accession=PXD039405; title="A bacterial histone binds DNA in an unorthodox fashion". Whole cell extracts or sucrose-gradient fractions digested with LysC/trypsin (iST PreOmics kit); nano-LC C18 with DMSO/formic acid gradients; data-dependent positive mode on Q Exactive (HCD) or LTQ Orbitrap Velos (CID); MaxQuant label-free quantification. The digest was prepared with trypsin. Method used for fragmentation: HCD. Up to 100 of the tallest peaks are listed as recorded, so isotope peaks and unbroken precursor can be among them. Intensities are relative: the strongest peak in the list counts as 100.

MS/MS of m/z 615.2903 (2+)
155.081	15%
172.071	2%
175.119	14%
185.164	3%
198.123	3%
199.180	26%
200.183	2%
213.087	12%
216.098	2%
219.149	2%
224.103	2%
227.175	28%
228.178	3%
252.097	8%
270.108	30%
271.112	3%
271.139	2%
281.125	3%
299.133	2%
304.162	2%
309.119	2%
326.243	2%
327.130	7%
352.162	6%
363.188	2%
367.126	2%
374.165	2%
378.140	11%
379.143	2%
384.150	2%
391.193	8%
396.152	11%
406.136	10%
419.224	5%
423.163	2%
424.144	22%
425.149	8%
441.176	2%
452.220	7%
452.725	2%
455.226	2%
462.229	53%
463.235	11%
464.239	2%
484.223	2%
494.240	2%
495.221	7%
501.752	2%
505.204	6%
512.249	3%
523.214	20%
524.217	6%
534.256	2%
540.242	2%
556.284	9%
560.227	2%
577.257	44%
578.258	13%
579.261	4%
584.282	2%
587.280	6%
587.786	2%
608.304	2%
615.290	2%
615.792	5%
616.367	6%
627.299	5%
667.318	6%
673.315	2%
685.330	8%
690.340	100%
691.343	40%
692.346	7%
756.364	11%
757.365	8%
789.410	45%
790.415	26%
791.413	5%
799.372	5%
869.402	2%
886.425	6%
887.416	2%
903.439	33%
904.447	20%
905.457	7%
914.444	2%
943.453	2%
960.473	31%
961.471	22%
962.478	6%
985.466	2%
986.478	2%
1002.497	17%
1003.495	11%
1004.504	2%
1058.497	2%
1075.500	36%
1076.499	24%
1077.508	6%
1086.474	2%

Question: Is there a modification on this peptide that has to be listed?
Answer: No, none.

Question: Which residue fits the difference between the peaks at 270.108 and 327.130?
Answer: A gap of 57.022 fits glycine (G), residue mass 57.021.

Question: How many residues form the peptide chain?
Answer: It has 12 residues.

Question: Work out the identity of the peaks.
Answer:
  155.081 b_2
  172.071 int. GN
  175.119 y_1
  213.087 int. PD
  252.097 b_3-H2O
  270.108 b_3
  271.112 b_3 M+1
  271.139 int. GNV
  299.133 a_4
  304.162 y_2
  309.119 b_4-H2O
  327.130 b_4
  374.165 y_3-NH3
  384.150 int. PDGN
  391.193 y_3
  423.163 b_5-H2O
  424.144 b_5-NH3
  425.149 b_5-NH3 M+1
  441.176 b_5
  462.229 y_4
  463.235 y_4 M+1
  464.239 y_4 M+2
  512.249 a_6
  523.214 b_6-NH3
  524.217 b_6-NH3 M+1
  540.242 b_6
  560.227 y_5-NH3
  577.257 y_5
  578.258 y_5 M+1
  579.261 y_5 M+2
  615.290 precursor^2+
  673.315 y_6-NH3
  690.340 y_6
  691.343 y_6 M+1
  692.346 y_6 M+2
  789.410 y_7
  790.415 y_7 M+1
  791.413 y_7 M+2
  886.425 y_8-NH3
  943.453 y_9-NH3
  960.473 y_9
  961.471 y_9 M+1
  962.478 y_9 M+2
  1075.500 y_10
  1076.499 y_10 M+1
  1077.508 y_10 M+2

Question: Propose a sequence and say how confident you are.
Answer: GPDGNVLDASER
How sure: very high, 99%

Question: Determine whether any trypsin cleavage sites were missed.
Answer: Missed cleavages: none.

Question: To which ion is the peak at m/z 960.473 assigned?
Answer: At m/z 960.473 the ion is y_9, which denotes the last 9 residues (GNVLDASER), charge 1+.